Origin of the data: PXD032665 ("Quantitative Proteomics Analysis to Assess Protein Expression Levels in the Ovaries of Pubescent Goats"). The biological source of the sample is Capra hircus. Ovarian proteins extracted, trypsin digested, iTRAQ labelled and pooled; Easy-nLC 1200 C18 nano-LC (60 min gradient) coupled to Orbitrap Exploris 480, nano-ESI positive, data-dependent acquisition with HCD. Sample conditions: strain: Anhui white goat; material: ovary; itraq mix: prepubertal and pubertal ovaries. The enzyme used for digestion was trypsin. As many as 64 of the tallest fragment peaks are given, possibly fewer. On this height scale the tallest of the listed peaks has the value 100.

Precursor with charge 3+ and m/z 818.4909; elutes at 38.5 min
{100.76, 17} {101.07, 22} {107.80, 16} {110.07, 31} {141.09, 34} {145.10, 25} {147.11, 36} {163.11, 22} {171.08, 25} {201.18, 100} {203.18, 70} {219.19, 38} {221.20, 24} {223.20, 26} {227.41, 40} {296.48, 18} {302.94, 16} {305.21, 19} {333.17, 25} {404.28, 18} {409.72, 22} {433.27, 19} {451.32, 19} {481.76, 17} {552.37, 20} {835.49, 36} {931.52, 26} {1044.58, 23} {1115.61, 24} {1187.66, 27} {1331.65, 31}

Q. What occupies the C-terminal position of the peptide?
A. Lysine, i.e. K.

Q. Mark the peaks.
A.
451.32,y1
552.37,y2
835.49,y4
433.27,b1
931.52,b5
1044.58,b6
1115.61,b7
101.07,Imm-Q
305.21,cleaved tag

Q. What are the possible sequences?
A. (itraq8)-QQQEILAAK(itraq8)PWTK(itraq8) (confidence 0.99)

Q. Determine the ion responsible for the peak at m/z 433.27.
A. m/z 433.27, ion b1, the first residue (Q), charge 1+.

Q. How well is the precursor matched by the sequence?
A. Calculated m/z: 818.4929; error: -2.5 ppm.

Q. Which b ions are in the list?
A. b1, b5, b6 and b7.

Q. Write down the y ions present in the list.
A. y1, y2 and y4.